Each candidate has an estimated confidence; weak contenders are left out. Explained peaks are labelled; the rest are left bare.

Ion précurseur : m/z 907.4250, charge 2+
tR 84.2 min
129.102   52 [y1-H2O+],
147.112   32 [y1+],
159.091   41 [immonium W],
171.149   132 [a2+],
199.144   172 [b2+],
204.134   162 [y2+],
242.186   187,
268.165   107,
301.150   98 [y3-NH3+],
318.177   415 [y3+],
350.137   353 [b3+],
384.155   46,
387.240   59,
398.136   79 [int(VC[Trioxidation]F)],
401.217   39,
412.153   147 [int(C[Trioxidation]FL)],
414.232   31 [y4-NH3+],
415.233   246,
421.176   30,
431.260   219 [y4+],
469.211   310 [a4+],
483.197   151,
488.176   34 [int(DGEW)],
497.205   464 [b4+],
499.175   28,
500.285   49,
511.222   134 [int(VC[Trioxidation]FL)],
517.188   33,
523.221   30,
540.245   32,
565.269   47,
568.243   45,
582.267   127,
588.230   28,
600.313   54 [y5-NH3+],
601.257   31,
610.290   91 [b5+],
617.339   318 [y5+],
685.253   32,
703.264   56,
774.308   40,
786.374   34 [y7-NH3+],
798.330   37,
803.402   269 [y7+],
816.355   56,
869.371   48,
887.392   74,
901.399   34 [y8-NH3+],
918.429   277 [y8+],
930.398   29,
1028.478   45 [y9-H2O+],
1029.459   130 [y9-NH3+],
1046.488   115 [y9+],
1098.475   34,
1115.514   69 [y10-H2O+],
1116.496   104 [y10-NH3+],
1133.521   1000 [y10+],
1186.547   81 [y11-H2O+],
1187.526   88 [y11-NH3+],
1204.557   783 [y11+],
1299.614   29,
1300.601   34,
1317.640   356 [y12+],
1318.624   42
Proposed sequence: VVC[Trioxidation]FLASQDGEWINGK
Certainty: strong
Modified residues: trioxidation on C3
Theoretical neutral mass: 1812.8352 Da
Error: +0.1 ppm
Share of listed intensity explained: 79%
Backbone bonds with an ion: 13 of 15
Neutral mass: 1812.835 Da

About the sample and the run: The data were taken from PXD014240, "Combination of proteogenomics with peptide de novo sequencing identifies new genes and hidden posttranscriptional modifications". Sample: Sordaria macrospora. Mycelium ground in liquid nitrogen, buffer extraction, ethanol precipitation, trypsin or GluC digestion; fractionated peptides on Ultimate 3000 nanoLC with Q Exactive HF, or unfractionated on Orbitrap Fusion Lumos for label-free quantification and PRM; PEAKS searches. Sample details: strain: R19027 (wild type); genotype: wild type; genome: PRJNA391581; material: mycelium; time: 7 days; medium: BMM liquid medium; method: trypsin digestion, pH 8. The peptides come from proteins digested with trypsin.